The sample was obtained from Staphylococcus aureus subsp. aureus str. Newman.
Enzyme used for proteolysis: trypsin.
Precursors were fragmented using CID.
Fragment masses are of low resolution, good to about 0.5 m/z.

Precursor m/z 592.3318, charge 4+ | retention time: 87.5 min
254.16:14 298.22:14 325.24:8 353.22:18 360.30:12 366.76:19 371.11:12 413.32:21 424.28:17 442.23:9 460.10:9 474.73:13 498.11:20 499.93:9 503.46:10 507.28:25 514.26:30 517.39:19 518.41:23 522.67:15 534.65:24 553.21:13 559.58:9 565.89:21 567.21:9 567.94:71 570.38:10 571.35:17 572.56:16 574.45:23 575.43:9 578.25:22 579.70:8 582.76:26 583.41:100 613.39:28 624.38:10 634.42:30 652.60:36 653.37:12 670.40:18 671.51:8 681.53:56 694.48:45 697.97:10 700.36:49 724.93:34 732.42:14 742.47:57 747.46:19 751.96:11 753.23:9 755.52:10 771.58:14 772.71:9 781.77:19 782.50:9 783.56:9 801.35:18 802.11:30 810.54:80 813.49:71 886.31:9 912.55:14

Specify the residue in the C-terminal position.
Arginine, i.e. R.

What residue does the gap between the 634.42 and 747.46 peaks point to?
The residue matching the gap of 113.04 is leucine or isoleucine (L/I), residue mass 113.08.

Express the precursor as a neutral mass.
2365.298 Da, i.e. (m/z − 1.00728) × 4.

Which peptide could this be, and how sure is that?
MK[Label:13C(6)15N(2)]PVGLIGNSGGIVSSEPLSHLR[Label:13C(6)15N(4)], 99%

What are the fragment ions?
* 298.22 = y2
* 567.94 = y10^2
* 624.38 = y11^2
* 634.42 = b6
* 652.60 = y12^2
* 681.53 = y13^2
* 700.36 = y21^3
* 724.93 = y14^2
* 732.42 = y6
* 747.46 = b7
* 810.54 = y16^2

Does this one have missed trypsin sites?
No missed cleavages.